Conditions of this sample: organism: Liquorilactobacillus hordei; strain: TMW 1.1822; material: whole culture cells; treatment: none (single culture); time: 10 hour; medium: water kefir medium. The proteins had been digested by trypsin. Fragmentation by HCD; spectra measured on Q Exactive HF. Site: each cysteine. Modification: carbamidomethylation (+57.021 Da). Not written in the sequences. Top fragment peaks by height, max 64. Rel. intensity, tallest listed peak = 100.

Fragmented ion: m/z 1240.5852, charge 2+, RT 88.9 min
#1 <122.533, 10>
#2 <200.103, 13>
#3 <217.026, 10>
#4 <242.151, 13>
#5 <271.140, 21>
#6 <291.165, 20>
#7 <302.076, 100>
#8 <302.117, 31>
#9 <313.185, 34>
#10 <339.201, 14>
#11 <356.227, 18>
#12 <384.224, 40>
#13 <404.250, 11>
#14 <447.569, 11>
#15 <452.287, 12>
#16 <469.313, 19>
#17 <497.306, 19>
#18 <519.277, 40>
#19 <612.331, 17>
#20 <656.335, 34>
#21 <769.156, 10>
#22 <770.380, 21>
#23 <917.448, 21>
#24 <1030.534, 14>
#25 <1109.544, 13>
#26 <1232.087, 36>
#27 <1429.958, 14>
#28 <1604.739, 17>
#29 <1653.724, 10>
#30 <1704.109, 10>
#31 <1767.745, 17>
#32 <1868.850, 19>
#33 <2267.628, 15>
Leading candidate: LAGAALDTYENESDIFNHDLSGK (99%)
PTMs: none
Elemental formula: C107H162N28O40
Monoisotopic mass: 2479.1503 Da
Intensity explained: 61%
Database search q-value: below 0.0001
Organism: Liquorilactobacillus hordei
Precursor neutral mass: 2479.156 Da
Residues whose order the peaks leave open: L1-G3, T8-Y9, E10-D14, S21-K23
Marked peaks:
291.165	y3
404.250	y4
519.277	y5
656.335	y6
770.380	y7
917.448	y8
1030.534	y9
1604.739	y14
1868.850	y16
242.151	b3
313.185	b4
384.224	b5
497.306	b6
612.331	b7
356.227	a5
469.313	a6
1232.087	precursor-NH3++
200.103	int AGA
271.140	int AGAA